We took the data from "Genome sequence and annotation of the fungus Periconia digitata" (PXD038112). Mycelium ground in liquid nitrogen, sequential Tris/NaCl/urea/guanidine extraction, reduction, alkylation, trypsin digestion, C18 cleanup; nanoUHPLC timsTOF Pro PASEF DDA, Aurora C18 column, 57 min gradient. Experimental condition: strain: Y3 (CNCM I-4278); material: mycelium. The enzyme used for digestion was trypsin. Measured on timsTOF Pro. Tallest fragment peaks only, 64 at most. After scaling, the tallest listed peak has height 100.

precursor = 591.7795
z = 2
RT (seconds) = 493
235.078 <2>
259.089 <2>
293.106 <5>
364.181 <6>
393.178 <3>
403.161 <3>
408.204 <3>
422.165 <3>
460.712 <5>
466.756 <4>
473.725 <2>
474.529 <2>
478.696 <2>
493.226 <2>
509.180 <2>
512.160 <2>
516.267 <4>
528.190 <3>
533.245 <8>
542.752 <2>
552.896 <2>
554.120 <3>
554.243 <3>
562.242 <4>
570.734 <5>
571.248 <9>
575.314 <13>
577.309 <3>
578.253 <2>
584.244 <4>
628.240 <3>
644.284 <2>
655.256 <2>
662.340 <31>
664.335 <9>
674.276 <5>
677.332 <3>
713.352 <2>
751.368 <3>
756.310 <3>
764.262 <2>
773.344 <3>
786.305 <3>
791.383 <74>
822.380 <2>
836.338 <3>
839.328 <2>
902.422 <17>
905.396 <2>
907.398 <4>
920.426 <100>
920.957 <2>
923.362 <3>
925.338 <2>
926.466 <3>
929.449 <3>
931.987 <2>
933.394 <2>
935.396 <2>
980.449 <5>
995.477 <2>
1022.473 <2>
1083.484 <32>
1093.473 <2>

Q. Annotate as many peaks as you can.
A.
y6	575.314
y7 +S	662.340
y8 +E	791.383
y9 +E	920.426
y9^2+	460.712
y10 +Y	1083.484
b8	836.338
b9 +V	935.396
y9-18	902.422
y10-18^2+	533.245
a3	364.181
internal-EE	259.089
internal-YEES	509.180

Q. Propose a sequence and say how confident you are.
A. VYEESGGNVTK 99%